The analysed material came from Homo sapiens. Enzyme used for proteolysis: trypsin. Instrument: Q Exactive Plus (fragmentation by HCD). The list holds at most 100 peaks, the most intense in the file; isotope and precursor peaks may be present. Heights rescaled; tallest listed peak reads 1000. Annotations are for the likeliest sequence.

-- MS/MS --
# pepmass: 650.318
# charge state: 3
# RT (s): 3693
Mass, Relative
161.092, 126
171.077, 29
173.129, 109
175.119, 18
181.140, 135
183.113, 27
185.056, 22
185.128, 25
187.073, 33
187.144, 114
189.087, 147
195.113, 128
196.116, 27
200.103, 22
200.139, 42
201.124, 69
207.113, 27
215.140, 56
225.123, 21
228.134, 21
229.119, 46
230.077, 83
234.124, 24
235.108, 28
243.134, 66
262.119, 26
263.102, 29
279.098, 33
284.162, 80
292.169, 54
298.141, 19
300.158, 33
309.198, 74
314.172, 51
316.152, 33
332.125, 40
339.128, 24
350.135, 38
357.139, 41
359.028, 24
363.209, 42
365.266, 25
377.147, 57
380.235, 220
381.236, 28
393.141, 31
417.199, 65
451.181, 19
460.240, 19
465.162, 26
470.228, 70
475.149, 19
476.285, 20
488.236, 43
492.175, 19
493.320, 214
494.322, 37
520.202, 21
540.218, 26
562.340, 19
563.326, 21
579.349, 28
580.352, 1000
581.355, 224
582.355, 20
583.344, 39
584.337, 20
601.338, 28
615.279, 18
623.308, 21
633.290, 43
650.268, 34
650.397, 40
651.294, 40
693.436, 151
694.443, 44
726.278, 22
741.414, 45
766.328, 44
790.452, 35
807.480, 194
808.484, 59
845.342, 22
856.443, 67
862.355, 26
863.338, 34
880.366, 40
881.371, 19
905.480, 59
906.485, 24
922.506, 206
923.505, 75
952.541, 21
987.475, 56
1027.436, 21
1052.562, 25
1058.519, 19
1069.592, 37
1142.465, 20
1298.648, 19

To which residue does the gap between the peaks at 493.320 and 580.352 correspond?
Observed difference: 87.032. Matching residue: serine (S). Residue mass: 87.032.

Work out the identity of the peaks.
161.092 a2
171.077 b2-H2O
173.129 int. SI-CO
181.140 y1
183.113 int. SI-H2O
185.128 int. LA
187.073 int. DA
189.087 b2
200.103 int. AQ
200.139 int. NI-CO
201.124 int. SI
207.113 int. AY-CO
228.134 int. NI
229.119 int. ID
230.077 int. DN
234.124 int. NF-CO
235.108 int. AY
262.119 int. NF
263.102 int. FD
279.098 int. YD
284.162 b3-H2O
292.169 y2-NH3
298.141 int. SID-H2O
300.158 int. IDA
309.198 y2
316.152 int. SID
350.135 int. DAY
363.209 y3-NH3
377.147 int. DNF
380.235 y3
381.236 y3 13C
393.141 int. YDN
417.199 b4
460.240 a5
465.162 int. DAYD
470.228 b5-H2O
488.236 b5
492.175 int. DNFD
493.320 y4
494.322 y4 13C
562.340 y5-H2O
563.326 y5-NH3
580.352 y5
581.355 y5 13C
582.355 y5 13C2
633.290 b6-H2O
693.436 y6
694.443 y6 13C
766.328 b7
790.452 y7-NH3
807.480 y7
808.484 y7 13C
862.355 b8-H2O
863.338 b8-NH3
880.366 b8
881.371 b8 13C
905.480 y8-NH3
906.485 y8-NH3 13C
922.506 y8
923.505 y8 13C
1027.436 b9
1142.465 b10
1298.648 y11

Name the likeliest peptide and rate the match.
* TSIDAYDNFDNISLAQR[Label:13C(6)] (99%)

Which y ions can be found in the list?
y1, y2, y3, y4, y5, y6, y7, y8 and y11.